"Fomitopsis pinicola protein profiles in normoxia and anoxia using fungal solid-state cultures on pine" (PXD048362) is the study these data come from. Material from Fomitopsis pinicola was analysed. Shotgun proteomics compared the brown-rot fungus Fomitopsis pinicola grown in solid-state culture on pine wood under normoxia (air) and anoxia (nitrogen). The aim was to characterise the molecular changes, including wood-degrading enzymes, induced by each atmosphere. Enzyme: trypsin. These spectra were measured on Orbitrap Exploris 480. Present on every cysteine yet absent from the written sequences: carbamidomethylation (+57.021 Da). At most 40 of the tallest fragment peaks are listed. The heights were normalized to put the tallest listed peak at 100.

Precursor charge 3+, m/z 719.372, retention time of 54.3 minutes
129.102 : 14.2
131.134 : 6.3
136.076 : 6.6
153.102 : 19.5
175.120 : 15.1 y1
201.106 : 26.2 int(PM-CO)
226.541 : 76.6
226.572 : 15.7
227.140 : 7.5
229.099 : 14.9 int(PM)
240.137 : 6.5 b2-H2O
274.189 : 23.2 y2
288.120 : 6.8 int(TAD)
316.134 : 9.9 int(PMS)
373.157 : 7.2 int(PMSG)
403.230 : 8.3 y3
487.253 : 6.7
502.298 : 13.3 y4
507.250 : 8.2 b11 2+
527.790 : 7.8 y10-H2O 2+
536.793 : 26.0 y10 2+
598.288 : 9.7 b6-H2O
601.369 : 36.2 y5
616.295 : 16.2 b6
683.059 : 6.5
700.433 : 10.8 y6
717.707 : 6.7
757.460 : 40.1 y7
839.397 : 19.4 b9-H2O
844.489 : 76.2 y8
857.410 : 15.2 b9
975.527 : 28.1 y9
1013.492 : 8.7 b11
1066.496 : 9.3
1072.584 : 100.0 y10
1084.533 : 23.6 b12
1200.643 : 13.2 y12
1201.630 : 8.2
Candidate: EKATADPGSVGAPMSGVVVEVR
Chance of being right: 0.99
Modifications: none | Molecular formula: C91H154N26O32S | Observed mass: 2155.094 Da | Residues the ladder does not order: E1-D6, P7-S9